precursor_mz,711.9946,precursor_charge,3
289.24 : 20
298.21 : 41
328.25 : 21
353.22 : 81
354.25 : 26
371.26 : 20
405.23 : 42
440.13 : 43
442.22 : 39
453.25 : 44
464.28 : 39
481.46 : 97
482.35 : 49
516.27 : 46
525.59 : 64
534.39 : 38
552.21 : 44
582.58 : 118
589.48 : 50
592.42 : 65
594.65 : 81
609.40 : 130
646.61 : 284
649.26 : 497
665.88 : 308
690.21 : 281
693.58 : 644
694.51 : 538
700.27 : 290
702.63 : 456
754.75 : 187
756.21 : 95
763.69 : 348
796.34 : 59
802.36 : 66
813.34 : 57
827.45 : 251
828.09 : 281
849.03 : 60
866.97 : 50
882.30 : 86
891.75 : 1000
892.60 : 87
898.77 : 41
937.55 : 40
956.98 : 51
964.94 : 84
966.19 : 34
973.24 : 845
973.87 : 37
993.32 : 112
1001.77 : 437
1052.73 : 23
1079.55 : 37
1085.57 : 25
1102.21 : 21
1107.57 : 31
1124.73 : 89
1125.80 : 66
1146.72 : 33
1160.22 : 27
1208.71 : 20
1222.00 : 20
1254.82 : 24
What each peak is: y3 353.22, y3 13C 354.25, y4-17 464.28, y4 481.46, b10^2 525.59, b11^2 582.58, y5-17 592.42, y5 609.40, b12^2 646.61, b17^3 649.26, b13^2 690.21, b14-18^2 754.75, y6 756.21, b14^2 763.69, b15^2 827.45, b16^2 or b8 891.75, b17^2 973.24, b18^2 1001.77, y9 1085.57, b11-17 1146.72
Peptide call: RGPQTVHDASNQSFQQYGN
Estimated probability: 99%
Modifications: none; Bonds covered: 9 of 18; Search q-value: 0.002; Residues the ladder does not order: R1-S10

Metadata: The sample was prepared from Arabidopsis thaliana. Proteins were digested with trypsin. The instrument in this experiment was LTQ Orbitrap Velos. Fragment m/z values are accurate only to about 0.5.